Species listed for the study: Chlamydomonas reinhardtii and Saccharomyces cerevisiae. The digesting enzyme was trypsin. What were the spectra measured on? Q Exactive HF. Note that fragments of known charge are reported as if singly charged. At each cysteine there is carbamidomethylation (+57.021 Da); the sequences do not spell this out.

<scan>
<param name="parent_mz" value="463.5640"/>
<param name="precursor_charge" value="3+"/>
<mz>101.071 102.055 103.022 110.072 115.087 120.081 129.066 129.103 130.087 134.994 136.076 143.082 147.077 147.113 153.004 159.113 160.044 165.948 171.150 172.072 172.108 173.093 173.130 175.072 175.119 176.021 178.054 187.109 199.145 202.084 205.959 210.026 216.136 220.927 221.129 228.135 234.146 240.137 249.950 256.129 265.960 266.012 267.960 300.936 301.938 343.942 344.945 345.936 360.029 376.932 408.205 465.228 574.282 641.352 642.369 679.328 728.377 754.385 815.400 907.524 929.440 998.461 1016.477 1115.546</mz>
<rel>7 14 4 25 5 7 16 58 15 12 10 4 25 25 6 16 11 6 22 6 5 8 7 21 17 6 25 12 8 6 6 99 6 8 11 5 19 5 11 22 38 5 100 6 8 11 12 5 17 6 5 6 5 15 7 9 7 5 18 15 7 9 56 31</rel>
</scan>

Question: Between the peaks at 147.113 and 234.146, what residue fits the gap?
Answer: The separation is 87.033, consistent with serine (S) at residue mass 87.032.

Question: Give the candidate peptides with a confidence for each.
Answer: SSVVSNSSHNGVSK
Confidence: very high, 99%

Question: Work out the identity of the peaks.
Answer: imm. H (110.072), y1-H2O (129.103), y1-NH3 (130.087), a2 (147.077), y1 (147.113), b2 (175.072), y4-NH3++ (187.109), y2-H2O (216.136), y2 (234.146), b3-H2O (256.129), y8++ (408.205), y9++ (465.228), b6 (574.282), y7 (728.377), y8 (815.400), y9 (929.440), y10-H2O (998.461), y10 (1016.477), y11 (1115.546)

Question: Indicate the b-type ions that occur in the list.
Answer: b2 and b6.

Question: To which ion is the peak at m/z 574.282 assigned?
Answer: The ion b6 gives the peak at m/z 574.282; it corresponds to the first 6 residues (SSVVSN), charge 1+.

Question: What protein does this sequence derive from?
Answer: GTPase-activating protein BEM2/IPL2 (BEM2, P39960, Saccharomyces cerevisiae), residues 1819 to 1832.

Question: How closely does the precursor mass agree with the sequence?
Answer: The calculated m/z comes out at 463.5637, for an error of +0.7 ppm.